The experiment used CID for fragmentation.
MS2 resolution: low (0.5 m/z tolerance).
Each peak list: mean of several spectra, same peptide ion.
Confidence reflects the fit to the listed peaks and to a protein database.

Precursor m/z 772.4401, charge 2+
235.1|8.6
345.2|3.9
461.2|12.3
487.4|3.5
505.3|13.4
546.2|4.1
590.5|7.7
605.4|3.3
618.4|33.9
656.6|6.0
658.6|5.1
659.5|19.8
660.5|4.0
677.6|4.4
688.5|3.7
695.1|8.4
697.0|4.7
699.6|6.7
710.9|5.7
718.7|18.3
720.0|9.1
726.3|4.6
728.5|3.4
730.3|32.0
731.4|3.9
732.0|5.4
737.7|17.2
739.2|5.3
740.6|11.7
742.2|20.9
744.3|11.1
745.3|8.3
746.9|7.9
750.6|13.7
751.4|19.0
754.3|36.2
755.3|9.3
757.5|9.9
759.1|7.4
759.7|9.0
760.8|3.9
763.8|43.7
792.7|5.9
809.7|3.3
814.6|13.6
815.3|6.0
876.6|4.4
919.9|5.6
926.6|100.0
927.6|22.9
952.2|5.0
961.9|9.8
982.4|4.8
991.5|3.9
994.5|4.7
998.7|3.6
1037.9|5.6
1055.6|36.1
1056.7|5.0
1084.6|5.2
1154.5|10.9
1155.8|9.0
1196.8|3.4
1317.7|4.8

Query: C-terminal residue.
Lysine, symbol K.

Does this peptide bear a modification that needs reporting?
No.

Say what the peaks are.
| m/z | ion |
|---|---|
| 461.2 | y4 |
| 730.3 | y7 +PAT |
| 926.6 | y9 +PV |
| 1055.6 | y10 +E |
| 1154.5 | y11 +V |
| 1317.7 | y12 +Y |
| 659.5 | y12^2+ |
| 618.4 | b5 |
| 814.6 | b7 +PV |
| 982.4 | b9 +PA |
| 1196.8 | b11 +TL |
| 590.5 | a5 |
| 763.8 | precursor-H2O^2+ |
| 731.4 | y7 isotope |
| 927.6 | y9 isotope |
| 1056.7 | y10 isotope |

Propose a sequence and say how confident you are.
1. IIYVEPVPATLSNK [firm, 99%]

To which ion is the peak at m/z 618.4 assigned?
m/z 618.4 represents b5, namely the first 5 residues (IIYVE), charge 1+.

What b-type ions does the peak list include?
b5, b7, b9 and b11.